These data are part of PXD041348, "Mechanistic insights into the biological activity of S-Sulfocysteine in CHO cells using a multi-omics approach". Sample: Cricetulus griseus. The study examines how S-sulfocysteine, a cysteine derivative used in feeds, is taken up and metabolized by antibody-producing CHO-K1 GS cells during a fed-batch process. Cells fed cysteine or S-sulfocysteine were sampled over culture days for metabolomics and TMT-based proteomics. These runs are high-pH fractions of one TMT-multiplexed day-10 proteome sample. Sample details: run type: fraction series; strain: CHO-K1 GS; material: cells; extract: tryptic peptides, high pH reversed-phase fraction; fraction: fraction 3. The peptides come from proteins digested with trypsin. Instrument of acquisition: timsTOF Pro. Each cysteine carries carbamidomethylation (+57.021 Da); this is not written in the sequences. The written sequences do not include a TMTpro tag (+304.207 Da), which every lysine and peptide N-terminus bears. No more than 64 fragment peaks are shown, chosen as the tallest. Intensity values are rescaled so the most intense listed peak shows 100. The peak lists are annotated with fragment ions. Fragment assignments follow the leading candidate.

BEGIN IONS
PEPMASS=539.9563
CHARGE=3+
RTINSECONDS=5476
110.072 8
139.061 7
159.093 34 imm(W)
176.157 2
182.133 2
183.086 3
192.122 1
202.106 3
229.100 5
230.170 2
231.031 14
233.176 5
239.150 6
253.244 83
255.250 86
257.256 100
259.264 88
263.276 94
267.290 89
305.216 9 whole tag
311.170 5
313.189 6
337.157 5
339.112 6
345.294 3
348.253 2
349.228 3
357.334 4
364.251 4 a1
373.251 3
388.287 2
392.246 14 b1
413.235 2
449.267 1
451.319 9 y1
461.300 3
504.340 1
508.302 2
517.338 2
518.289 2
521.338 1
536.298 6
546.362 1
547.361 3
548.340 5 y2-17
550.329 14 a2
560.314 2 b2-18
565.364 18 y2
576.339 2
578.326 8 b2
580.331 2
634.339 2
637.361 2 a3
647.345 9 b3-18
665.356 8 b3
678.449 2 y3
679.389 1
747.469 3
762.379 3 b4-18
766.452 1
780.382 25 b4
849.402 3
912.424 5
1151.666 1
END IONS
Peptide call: SWSDCLNK
Confidence in the match: 99%
Other possibilities: nothing close
Modified residues: only the fixed ones
Theoretical neutral mass: 1616.8478 Da
Precursor mass error: -0.4 ppm
Explained intensity: 20%